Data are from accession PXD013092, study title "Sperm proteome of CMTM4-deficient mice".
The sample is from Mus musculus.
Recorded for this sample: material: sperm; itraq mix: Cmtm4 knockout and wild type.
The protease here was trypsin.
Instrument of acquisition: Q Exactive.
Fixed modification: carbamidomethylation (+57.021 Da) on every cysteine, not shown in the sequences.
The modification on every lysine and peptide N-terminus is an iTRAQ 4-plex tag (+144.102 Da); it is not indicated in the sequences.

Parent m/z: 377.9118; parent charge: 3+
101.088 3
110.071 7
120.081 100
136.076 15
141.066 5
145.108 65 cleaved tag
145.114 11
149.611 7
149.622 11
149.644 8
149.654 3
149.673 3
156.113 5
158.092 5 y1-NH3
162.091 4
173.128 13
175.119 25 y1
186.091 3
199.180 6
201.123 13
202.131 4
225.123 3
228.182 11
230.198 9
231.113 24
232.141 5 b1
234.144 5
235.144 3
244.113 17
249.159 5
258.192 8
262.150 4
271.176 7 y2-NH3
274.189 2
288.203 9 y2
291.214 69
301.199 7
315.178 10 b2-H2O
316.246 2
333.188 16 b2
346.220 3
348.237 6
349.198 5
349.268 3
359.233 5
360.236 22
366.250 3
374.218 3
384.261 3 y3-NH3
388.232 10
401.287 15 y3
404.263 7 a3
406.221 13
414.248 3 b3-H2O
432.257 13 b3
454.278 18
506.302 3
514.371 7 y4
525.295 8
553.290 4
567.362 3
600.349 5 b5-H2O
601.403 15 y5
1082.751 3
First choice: STVVSLLLR
Assignment confidence: 99%
Could also be: none
Molecular formula: C48[13C]3H94N13[15N]O14; Precursor error: -0.8 ppm; Backbone bonds with an ion: 8 of 8; Taxon: Mus musculus; Observed mass: 1130.714 Da